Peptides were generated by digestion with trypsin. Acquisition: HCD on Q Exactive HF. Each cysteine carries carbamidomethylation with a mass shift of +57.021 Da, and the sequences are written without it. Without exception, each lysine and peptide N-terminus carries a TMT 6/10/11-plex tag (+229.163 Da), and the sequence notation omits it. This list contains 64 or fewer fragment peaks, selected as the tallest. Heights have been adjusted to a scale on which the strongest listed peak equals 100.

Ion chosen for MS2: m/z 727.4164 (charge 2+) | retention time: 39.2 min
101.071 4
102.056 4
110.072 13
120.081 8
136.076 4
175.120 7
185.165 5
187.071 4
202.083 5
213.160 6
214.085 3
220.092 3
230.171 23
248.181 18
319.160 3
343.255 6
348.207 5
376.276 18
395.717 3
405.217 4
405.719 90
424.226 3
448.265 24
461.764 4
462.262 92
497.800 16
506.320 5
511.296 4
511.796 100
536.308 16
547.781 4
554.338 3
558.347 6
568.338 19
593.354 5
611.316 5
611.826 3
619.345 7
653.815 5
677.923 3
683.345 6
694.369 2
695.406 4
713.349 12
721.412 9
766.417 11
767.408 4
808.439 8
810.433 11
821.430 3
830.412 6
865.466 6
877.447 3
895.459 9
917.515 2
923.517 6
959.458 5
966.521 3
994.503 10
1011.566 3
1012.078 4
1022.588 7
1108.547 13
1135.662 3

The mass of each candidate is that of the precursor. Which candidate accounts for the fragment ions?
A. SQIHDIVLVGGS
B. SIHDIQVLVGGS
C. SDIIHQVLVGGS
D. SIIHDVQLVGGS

Answer: A, SQIHDIVLVGGS.

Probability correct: 0.99
Peak assignments: immonium Q = 101.071, immonium H = 110.072, y3-H2O = 202.083, y3 = 220.092, intact tag = 230.171, y4 = 319.160, b6(2+) = 462.262, b7(2+) = 511.796, b3 = 558.347, b8(2+) = 568.338, b4 = 695.406, b5 = 810.433, b6 = 923.517, b7 = 1022.588, b8 = 1135.662